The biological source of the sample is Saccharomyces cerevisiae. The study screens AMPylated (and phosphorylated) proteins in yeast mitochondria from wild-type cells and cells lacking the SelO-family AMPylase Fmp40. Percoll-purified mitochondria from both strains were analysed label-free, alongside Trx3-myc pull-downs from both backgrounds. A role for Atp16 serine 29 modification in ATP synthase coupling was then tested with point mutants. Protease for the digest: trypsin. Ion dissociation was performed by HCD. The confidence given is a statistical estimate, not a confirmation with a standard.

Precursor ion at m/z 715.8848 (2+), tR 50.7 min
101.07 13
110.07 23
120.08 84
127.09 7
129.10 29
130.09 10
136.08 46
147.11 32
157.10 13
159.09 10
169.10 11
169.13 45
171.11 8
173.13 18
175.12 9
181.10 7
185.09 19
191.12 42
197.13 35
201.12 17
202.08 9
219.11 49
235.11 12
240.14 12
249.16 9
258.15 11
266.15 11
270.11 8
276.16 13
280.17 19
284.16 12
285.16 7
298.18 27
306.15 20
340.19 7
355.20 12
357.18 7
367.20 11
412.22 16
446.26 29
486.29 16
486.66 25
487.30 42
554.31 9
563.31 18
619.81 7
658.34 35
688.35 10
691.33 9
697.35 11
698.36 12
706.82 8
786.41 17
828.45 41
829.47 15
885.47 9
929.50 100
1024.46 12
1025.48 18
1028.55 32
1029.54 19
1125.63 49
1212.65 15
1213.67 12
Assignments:
m/z 147.11: y1 +K
m/z 276.16: y2 +E
m/z 446.26: y4 +GI
m/z 658.34: y6 +PD
m/z 828.45: y8 +LG
m/z 929.50: y9 +T
m/z 1028.55: y10 +V
m/z 1125.63: y11 +P
m/z 563.31: y11++
m/z 1212.65: y12 +S
m/z 219.11: b2 +FA
m/z 306.15: b3 +S
m/z 129.10: y1-H2O
m/z 130.09: y1-NH3
m/z 258.15: y2-H2O
m/z 697.35: y7-H2O
m/z 554.31: y11-H2O++
m/z 191.12: a2
m/z 157.10: int SP-CO
m/z 169.13: int PV-CO
m/z 171.11: int LG
m/z 173.13: int VT-CO
m/z 185.09: int SP
m/z 197.13: int PV
m/z 201.12: int VT
m/z 266.15: int SPV-H2O
m/z 270.11: int GPD
m/z 280.17: int PVT-H2O
m/z 284.16: int SPV
m/z 298.18: int PVT
m/z 355.20: int ASPV
m/z 120.08: Imm-F
Suggested sequence: FASPVTLGPDGIEK
How sure: very high, 99%
PTMs: none
Chemical formula: C65H103N15O21
From protein: Malate dehydrogenase, mitochondrial (MDH1, P17505)
Location: 285-298
Species: Saccharomyces cerevisiae
Precursor neutral mass: 1429.755 Da
Termini: one end was not made by the enzyme
Residues whose order the peaks leave open: F1-A2, L7-G8, P9-D10, G11-I12